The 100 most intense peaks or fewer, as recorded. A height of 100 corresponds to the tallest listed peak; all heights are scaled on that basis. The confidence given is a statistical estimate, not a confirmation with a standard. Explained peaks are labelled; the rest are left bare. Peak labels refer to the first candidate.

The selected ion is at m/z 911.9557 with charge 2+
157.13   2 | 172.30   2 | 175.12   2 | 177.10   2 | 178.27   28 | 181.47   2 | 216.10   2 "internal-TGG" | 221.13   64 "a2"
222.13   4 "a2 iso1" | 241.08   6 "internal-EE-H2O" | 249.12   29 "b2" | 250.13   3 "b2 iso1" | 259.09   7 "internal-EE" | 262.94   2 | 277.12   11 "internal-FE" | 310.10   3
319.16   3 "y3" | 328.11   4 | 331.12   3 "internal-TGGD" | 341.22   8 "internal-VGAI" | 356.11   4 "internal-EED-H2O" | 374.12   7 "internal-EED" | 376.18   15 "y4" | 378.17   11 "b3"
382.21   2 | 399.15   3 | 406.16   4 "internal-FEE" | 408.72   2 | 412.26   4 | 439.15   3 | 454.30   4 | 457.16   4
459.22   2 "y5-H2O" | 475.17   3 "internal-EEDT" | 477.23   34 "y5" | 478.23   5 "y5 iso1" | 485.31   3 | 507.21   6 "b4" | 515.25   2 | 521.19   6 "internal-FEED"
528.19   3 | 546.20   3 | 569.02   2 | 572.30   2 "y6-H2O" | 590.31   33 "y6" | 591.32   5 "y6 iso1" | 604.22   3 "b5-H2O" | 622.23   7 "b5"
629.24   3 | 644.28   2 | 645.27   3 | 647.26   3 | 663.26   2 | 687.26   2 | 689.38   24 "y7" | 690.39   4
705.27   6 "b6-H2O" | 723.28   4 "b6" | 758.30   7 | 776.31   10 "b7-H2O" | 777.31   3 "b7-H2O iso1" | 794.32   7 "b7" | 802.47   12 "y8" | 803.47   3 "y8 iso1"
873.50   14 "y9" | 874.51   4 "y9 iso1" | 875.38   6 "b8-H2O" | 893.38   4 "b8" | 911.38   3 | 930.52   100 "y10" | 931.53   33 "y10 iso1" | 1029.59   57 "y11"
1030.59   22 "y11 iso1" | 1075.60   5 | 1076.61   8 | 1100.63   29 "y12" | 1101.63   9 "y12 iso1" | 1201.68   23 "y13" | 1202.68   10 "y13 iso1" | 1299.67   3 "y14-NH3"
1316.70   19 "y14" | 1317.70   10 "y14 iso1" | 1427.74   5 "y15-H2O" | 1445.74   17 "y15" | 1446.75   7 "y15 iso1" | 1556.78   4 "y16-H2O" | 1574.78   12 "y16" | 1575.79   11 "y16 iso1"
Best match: TFEEDTAVGAIVLTGGDK
Confidence: 99%
Other possibilities: none close
Modifications: none; Molecular formula: C79H127N19O30; Calculated mass: 1821.8996 Da; Precursor mass error: -1.5 ppm; Intensity explained: 86%; Bonds covered: 14 of 17; Residues the ladder does not order: T1-F2, G16-K18

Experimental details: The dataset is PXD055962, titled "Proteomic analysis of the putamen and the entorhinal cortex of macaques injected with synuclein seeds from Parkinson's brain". Sample details: organism: Papio (baboon). Digested with trypsin. For these measurements the instrument was Orbitrap Fusion Lumos and fragmentation was done by HCD.